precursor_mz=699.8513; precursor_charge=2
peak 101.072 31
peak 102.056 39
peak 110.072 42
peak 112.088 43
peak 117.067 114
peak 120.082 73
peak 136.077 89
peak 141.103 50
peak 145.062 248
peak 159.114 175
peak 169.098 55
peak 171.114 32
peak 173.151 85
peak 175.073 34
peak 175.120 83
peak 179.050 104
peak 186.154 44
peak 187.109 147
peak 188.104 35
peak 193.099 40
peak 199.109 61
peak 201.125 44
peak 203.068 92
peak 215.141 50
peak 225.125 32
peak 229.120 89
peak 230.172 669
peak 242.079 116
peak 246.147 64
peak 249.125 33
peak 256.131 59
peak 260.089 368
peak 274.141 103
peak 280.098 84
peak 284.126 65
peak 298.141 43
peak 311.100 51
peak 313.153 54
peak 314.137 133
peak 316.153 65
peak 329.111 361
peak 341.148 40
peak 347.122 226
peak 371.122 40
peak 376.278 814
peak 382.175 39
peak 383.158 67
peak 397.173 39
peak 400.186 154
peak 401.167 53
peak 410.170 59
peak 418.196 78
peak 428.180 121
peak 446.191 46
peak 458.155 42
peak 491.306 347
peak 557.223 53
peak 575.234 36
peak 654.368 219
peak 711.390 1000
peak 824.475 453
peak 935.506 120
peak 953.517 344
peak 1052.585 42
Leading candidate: SGDSVELGYDK(tmt) - 99%
Modified residues: a TMT 6/10/11-plex tag on K11
Monoisotopic mass: 1397.6877 Da
Mass error: +0.2 ppm
Cleavages seen: 9 of 10
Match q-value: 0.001
From protein: ATP-dependent Clp protease ATP-binding subunit (clpC2, Q0K1F3)
Residues the ladder does not order: S1-G2
Fragment matches: 102.056 = E immonium, 117.067 = a2, 136.077 = Y immonium, 145.062 = b2, 159.114 = int SV-CO, 169.098 = int SV-H2O, 171.114 = int LG, 175.073 = int DS-CO, 187.109 = int SV, 201.125 = int VE-CO, 203.068 = int DS, 229.120 = int VE, 230.172 = intact tag, 242.079 = b3-H2O, 260.089 = b3, 298.141 = int SVE-H2O, 316.153 = int SVE, 329.111 = b4-H2O, 347.122 = b4, 376.278 = y1, 418.196 = a5, 428.180 = b5-H2O, 446.191 = b5, 491.306 = y2, 557.223 = b6-H2O, 575.234 = b6, 654.368 = y3, 711.390 = y4, 824.475 = y5, 935.506 = y6-H2O, 953.517 = y6, 1052.585 = y7

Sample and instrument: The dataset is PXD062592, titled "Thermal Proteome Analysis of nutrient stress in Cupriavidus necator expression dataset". Organism(s): Cupriavidus necator H16. Conditions of this sample: strain: H16; material: cells. Protease: trypsin. Instrument | Q Exactive. Fragment peaks have been charge-reduced to 1+ wherever their charge could be determined.